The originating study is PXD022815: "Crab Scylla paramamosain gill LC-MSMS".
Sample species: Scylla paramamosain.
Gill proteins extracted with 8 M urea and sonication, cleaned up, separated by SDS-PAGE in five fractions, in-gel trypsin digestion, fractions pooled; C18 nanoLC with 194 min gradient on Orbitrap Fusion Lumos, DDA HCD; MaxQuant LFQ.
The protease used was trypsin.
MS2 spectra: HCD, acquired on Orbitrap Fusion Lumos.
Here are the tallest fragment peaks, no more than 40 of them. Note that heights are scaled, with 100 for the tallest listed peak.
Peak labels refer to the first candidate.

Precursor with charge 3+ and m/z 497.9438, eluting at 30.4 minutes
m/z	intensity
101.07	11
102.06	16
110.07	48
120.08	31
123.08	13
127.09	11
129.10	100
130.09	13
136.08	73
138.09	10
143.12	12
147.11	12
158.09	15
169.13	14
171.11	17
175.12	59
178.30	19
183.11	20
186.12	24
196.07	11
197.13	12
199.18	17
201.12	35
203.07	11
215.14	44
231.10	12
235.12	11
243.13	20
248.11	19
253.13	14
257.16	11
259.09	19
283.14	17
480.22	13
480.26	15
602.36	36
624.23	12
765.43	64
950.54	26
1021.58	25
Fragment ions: y1 +R at 175.12, y5 at 602.36, y6 +Y at 765.43, y8 +GK at 950.54, y9 +A at 1021.58, b2 +LE at 243.13, y1-NH3 at 158.09, y2-NH3 at 257.16, a2 at 215.14, Q immonium at 101.07, E immonium at 102.06, Y immonium at 136.08
Assignment: LEEVAGKYSLQVR (99%)
Modified residues: none
Monoisotopic mass: 1490.8093 Da
Mass error: +0.2 ppm
Bond coverage: 6 of 12
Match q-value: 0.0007
Observed mass: 1490.810 Da
Stretches of unproven order: L1-E2, E3-V4, G6-K7, S9-V12